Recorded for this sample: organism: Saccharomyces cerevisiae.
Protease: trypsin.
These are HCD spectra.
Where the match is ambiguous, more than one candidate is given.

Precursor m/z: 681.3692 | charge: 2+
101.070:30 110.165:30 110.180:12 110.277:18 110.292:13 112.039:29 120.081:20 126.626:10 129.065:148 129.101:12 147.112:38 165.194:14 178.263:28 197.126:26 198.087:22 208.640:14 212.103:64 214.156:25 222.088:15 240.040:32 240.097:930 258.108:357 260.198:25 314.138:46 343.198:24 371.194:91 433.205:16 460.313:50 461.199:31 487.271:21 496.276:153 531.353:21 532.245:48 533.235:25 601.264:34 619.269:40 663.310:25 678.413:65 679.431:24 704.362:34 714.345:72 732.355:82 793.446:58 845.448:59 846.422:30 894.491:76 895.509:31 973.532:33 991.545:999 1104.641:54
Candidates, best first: {"[Acetyl]-SQLPTDFASLIK": "99%"}
Mods: acetylation on the N-terminus
Elemental formula: C62H100N14O20
Observed mass: 1360.724 Da
Order not shown by the fragments: S1-Q2, S9-L10
Fragment ions:
ion	m/z
y9	991.545
b2-H2O	240.097
b2	258.108
y9^2+	496.276
b3	371.194
y8	894.491
y6	678.413
y7	793.446
y10	1104.641
y4	460.313
internal-PTDFAS	619.269
y1	147.112
y9-H2O	973.532
immonium Q	101.070
y2	260.198
a3	343.198
y9-H2O^2+	487.271
y5	531.353
immonium F	120.081
y1-H2O	129.101